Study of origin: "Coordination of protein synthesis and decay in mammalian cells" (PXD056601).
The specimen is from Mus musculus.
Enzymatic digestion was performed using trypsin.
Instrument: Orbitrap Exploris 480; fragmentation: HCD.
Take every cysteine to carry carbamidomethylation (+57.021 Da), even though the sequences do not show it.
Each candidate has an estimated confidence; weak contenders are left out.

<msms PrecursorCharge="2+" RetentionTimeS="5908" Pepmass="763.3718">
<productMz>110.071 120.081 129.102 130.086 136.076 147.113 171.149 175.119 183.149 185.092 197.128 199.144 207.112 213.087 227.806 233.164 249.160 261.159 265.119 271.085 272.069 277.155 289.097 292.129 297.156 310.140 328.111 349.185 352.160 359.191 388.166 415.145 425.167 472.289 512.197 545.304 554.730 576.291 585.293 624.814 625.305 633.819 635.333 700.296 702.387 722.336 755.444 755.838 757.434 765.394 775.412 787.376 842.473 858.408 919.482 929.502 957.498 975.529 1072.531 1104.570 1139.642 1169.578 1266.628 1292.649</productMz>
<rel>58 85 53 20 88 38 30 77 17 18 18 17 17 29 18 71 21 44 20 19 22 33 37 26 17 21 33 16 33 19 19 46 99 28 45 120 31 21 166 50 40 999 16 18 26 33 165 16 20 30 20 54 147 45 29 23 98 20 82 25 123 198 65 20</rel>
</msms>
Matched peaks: {"Imm-Y": 136.076, "y1": 175.119, "a2": 207.112, "b3": 292.129, "y9-NH3": 957.498}
Likeliest peptide: YAGMESIQAELSAR
Certainty: 0.50
Alternative assignments: none of these [0.50]
Precursor neutral mass: 1524.729 Da